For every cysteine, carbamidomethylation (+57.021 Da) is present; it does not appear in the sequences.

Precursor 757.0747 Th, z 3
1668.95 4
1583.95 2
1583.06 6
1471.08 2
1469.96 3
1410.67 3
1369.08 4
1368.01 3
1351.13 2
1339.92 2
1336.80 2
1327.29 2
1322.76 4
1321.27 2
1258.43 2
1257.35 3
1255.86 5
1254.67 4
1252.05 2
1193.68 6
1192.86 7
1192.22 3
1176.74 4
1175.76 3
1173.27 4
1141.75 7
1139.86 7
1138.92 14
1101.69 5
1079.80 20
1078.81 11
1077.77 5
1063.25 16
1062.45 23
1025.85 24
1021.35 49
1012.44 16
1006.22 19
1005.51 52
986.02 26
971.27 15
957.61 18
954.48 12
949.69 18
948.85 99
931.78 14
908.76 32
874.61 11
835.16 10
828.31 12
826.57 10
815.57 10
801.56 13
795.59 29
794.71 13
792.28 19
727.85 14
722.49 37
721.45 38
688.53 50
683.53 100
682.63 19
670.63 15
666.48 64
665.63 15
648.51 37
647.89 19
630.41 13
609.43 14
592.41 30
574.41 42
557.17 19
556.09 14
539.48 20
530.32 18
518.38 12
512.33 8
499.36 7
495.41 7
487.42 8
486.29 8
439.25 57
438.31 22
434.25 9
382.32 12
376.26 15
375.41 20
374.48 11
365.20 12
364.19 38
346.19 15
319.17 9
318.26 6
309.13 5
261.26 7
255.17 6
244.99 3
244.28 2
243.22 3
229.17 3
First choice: N(+0.98)LAGPVEIIGNIM(+15.99)EISNLLNK
Estimated confidence: 0.60
Runners-up: NLAGPVEIIGN(+0.98)IM(+15.99)EISNLLNK (0.05)
Too few site-determining ions to place the modification firmly.
Precursor neutral mass: 2268.202 Da
Identified fragments under the best match:
229.17 b(2)
243.22 y(2)-H2O
261.26 y(2)
374.48 y(3)
539.48 y(9)^2+
670.63 b(13)^2+ or y(6)-H2O
682.63 b(7)
688.53 y(6)
794.71 y(14)^2+
795.59 b(8)
801.56 y(7)
835.16 b(16)^2+
908.76 b(9) or y(16)^2+
948.85 b(18)^2+
986.02 y(18)^2+
1005.51 b(19)^2+
1012.44 y(19)-H2O^2+
1021.35 y(19)^2+
1062.45 b(20)^2+
1079.80 b(11)
1175.76 b(12)-NH3
1192.86 b(12)
1193.68 b(12) isotope
1322.76 b(13)-NH3
1339.92 b(13)
1668.95 b(16)

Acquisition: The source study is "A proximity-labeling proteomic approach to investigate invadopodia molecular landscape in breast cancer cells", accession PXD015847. Sample organism: Homo sapiens. BioID proximity biotinylation was used to map the in-cell neighbours of the invadopodia protein Tks5 in MDA-MB-231 breast cancer cells seeded on gelatin. Biotinylated proteins captured from cells expressing full-length Tks5-BirA*, PX-domain-deleted Tks5-BirA* (short form, not localized to invadopodia) or BirA* alone were compared by label-free quantification, with biological duplicates each injected three times. Experimental condition: strain: MDA-MB-231; material: cells; extract: avidin pulldown of biotinylated proteins. Digestion protease: trypsin. These spectra were measured on LTQ Orbitrap Velos. The fragment scans are low resolution (about ±0.5 m/z).